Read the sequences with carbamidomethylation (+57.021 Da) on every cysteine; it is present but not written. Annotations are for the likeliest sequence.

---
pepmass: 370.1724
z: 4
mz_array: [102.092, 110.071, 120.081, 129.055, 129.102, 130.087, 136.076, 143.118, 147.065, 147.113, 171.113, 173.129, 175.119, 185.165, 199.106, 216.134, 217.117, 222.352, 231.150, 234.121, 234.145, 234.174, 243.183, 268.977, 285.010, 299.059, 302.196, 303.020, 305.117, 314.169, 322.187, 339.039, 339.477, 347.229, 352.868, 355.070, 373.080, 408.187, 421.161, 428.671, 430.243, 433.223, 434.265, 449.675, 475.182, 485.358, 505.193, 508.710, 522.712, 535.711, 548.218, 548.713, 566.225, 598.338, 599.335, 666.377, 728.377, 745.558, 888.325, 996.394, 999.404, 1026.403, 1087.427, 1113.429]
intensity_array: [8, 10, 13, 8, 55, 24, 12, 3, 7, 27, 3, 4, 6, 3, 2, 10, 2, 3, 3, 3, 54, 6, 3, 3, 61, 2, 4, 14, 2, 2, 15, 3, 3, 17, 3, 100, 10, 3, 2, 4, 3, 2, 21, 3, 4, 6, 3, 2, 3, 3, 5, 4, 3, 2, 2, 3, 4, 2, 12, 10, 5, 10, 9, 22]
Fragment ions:
147.113,y1
234.145,y2
347.229,y3
434.265,y4
475.182,y8²⁺
430.243,b4
428.671,b7²⁺
522.712,b9²⁺
566.225,b10²⁺
129.102,y1-H2O
130.087,y1-NH3
216.134,y2-H2O
217.117,y2-NH3
1026.403,b9-H2O
1113.429,b10-H2O
120.081,imm(F)
Sequences that fit:
- KFPGVCESTSLSK with a calcium ion in place of two protons (+37.947 Da); the site is not settled (prob. 90%)
Measured neutral mass: 1476.660 Da

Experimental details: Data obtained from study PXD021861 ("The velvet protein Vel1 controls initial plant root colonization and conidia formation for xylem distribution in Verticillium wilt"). Sample from Verticillium dahliae JR2. The sample: strain: JR2; material: mycelium; medium: potato dextrose medium; time: 72 h growth; extract: GFP-Trap affinity pull-down. The proteins were cleaved with trypsin. The instrument used was Q Exactive HF. Fragment peaks have been charge-reduced to 1+ wherever their charge could be determined.